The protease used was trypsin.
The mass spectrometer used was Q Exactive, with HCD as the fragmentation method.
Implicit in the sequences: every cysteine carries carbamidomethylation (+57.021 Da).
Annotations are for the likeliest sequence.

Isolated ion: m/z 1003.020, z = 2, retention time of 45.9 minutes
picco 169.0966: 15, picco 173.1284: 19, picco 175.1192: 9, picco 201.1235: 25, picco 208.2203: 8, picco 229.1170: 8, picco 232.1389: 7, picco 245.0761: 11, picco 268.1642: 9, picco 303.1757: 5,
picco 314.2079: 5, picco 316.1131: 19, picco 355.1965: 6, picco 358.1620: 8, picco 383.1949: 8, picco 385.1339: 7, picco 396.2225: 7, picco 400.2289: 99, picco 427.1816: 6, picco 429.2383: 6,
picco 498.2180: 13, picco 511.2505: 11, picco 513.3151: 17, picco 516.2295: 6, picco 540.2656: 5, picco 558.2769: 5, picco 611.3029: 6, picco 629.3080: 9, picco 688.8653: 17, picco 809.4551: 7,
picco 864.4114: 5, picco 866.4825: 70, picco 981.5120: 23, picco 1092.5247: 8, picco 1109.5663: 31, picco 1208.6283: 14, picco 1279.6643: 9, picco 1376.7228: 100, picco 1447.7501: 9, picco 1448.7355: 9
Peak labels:
y14 1376.7228
y4 400.2289
y9 866.4825
y11 1109.5663
b2 201.1235
y10 981.5120
int(DEA) 316.1131
a2 173.1284
y5 513.3151
y14^2 688.8653
int(AP) 169.0966
y12 1208.6283
int(DE) 245.0761
int(PAVQD) 511.2505
int(PAV) 268.1642
y13 1279.6643
b6 629.3080
y15 1447.7501
y1 175.1192
y11-NH3 1092.5247
int(LD) 229.1170
int(LDE) 358.1620
y2 232.1389
int(PAVQ) 396.2225
y8 809.4551
b6-H2O 611.3029
b4 429.2383
b3 314.2079
b5-H2O 540.2656
b5 558.2769
y3 303.1757
Candidate sequences:
1. SLLDEAPAVQDGPQALPAGR, probability 0.99
Bond coverage: 16 of 19
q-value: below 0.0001
Observed mass: 2004.025 Da
Order not fixed by the main ion series: S1-L2, P13-A15